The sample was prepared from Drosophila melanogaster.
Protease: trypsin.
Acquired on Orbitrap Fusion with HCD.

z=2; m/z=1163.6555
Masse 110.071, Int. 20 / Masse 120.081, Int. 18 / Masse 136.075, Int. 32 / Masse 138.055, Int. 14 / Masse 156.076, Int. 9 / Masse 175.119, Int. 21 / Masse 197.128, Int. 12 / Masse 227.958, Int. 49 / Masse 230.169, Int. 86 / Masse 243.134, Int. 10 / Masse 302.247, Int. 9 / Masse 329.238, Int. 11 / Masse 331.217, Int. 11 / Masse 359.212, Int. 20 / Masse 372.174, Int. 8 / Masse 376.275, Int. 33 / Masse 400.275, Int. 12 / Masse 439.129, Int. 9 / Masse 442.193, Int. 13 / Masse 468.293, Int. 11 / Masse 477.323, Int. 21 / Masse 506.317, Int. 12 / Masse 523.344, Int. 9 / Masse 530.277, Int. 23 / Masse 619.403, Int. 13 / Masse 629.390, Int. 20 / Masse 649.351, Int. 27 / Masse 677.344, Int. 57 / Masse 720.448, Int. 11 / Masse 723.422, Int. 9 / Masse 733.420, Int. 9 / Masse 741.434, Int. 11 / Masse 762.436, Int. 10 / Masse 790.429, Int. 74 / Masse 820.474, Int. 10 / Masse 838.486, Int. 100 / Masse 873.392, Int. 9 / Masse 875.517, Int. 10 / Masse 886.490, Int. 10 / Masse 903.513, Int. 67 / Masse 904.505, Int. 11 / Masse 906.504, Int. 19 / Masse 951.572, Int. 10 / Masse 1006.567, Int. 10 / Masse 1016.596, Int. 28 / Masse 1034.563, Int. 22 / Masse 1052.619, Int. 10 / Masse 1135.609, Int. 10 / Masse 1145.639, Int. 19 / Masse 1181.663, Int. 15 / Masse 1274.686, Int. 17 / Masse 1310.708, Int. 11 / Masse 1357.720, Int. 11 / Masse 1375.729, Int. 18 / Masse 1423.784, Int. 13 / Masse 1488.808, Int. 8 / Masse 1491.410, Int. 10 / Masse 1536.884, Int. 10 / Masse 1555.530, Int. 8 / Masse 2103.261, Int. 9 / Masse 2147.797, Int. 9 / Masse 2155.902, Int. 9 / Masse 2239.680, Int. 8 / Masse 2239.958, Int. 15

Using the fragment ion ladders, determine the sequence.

The uncharged mass of the precursor at m/z 1163.6555 (2+) is 2325.296 Da.

y series read C-terminus first; origin at water plus a proton (19.018):
y1 376.275: +357.257 = K(+229.16)
y2 477.323: +101.048 = T
y4 741.434: +264.111 = a gap (could be T + Y, in either order)
y5 838.486: +97.052 = P
y6 951.572: +113.086 = L/I
y7 1052.619: +101.047 = T
y8 1181.663: +129.044 = E
y9 1310.708: +129.045 = E
y10 1423.784: +113.076 = L/I
y11 1536.884: +113.100 = L/I
Last y ion to whole peptide (MH+): 789.42 = unidentified residues

b ladder from the N-terminus, baseline proton = 1.007:
b1 359.212: +358.205 = E with the terminal +229.16
b3 530.277: +171.065 = a gap (could be G + N, in either order)
b4 677.344: +147.067 = F
b5 790.429: +113.085 = L/I
b6 903.513: +113.084 = L/I
b7 1016.596: +113.083 = L/I
b8 1145.639: +129.043 = E
b9 1274.686: +129.047 = E
b10 1375.729: +101.043 = T
b11 1488.808: +113.079 = L/I

From these steps alone: [+229.1629]-E[171.065]FLLLEETLP[264.111]TK[+229.1629]. L stands for leucine or isoleucine, which have the same mass.

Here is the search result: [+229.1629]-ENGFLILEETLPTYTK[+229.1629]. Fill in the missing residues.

Gap 171.065 -> NG (171.064)
Gap 264.111 -> TY (264.111)
Peptide mass: 2325.287 Da (calculated).

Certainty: 99%
Peak labels: y5 at 838.486, tag ion at 230.169, b5 at 790.429, b6 at 903.513, b4 at 677.344, y1 at 376.275, imm(Y) at 136.075, b7 at 1016.596, a4 at 649.351, b3 at 530.277, y2 at 477.323, b1 at 359.212, b8 at 1145.639, imm(F) at 120.081, b10 at 1375.729, b9 at 1274.686, y8 at 1181.663, y10 at 1423.784, y9 at 1310.708, a1 at 331.217, b10-H2O at 1357.720, y4 at 741.434, int(LE) at 243.134, y5-H2O at 820.474, y6 at 951.572, a5 at 762.436, b6-NH3 at 886.490, y7 at 1052.619, y11 at 1536.884, a6 at 875.517, y4-H2O at 723.422, int(LEE) at 372.174, b11 at 1488.808